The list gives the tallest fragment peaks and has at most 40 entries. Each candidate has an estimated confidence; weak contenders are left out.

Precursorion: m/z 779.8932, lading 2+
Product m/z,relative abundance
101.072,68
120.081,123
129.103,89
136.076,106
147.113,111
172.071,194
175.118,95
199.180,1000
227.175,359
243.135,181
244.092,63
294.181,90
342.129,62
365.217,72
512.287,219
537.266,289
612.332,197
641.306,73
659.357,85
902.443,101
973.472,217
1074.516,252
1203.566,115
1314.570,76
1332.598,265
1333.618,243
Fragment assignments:
147.113	y1 +K
294.181	y2 +F
365.217	y3 +A
512.287	y4 +F
659.357	y5 +F
902.443	y7 +DQ
973.472	y8 +A
1074.516	y9 +T
1203.566	y10 +E
1332.598	y11 +E
227.175	b2 +II
129.103	y1-H2O
199.180	a2
243.135	int IE
244.092	int DQ
101.072	Imm-Q
120.081	Imm-F
Suggested sequence: IIEETADQFFAFK
Estimated probability: 99%
Monoisotopic mass: 1557.7715 Da; Precursor mass error: +0.2 ppm; Intensity explained: 72%; Bonds covered: 10 of 12; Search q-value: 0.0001; Precursor neutral mass: 1557.772 Da

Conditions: The sample was digested using trypsin. Instrument = Q Exactive.